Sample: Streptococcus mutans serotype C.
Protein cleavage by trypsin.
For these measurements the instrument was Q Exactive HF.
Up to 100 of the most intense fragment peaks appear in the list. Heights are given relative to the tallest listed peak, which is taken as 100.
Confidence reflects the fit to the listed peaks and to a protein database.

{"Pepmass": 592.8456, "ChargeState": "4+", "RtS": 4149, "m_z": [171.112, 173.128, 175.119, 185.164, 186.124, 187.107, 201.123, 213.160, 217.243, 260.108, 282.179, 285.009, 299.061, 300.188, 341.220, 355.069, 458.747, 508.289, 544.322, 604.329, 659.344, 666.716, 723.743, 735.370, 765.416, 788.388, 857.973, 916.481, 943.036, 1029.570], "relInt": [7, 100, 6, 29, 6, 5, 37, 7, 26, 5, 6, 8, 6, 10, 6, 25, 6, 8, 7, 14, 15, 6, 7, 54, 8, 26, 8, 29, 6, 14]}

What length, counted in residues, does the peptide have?
23 residues.

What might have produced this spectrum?
TVVALGLGKLNSSVIKEDNAAIR
Confidence: 0.99

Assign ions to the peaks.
{"175.119": "y1+", "544.322": "y5+", "659.344": "y6+", "788.388": "y7+", "916.481": "y8+", "458.747": "y8++", "1029.570": "y9+", "765.416": "y14++", "857.973": "y16++", "943.036": "y18++", "666.716": "y19+++", "201.123": "b2+", "300.188": "b3+", "282.179": "b3-H2O+", "173.128": "a2+", "171.112": "internal VA", "185.164": "internal VI-CO", "186.124": "internal GK", "187.107": "internal SV", "213.160": "internal VI", "341.220": "internal VALG"}

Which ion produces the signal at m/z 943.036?
It is y18++ at m/z 943.036: the last 18 residues (GLGKLNSSVIKEDNAAIR), charge 2+.

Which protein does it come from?
Large ribosomal subunit protein uL30 (rpmD, Q8DS30), residues 22 to 44.

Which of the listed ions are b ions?
b2 and b3.